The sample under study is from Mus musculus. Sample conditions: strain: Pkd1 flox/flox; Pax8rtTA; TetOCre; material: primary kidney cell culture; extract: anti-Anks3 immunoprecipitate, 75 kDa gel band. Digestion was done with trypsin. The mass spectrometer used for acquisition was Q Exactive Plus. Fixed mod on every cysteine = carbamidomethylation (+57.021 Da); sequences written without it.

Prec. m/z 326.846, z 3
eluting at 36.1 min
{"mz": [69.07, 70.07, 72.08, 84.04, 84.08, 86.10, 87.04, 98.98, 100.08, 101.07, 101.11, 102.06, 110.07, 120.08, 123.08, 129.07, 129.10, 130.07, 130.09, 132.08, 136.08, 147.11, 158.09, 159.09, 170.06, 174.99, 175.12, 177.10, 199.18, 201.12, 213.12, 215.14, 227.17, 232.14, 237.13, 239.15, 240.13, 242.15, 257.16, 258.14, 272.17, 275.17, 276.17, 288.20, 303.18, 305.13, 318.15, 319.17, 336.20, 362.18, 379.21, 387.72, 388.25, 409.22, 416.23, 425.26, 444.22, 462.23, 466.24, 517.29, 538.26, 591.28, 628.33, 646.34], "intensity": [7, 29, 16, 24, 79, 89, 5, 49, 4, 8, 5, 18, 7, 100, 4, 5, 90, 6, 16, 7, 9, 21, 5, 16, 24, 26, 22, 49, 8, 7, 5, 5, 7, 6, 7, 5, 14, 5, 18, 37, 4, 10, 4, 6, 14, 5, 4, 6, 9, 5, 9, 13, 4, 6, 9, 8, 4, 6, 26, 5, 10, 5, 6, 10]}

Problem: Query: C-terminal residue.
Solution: K = lysine.

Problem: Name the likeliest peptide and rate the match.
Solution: GFKEEIQK - 99%

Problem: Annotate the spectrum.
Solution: 147.11 y1 +K, 275.17 y2 +Q, 388.25 y3 +I, 517.29 y4 +E, 646.34 y5 +E, 387.72 y6 2+ +K, 462.23 b4, 591.28 b5 +E, 129.10 y1-H2O, 130.09 y1-NH3, 257.16 y2-H2O, 258.14 y2-NH3, 628.33 y5-H2O, 379.21 y6-NH3 2+, 158.09 b3-H2O 2+, 444.22 b4-H2O, 177.10 a2, 84.04 immonium E-H2O, 84.08 immonium K-NH3, 86.10 immonium L/I, 101.07 immonium Q, 101.11 immonium K, 102.06 immonium E, 120.08 immonium F

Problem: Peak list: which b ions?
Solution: b4 and b5.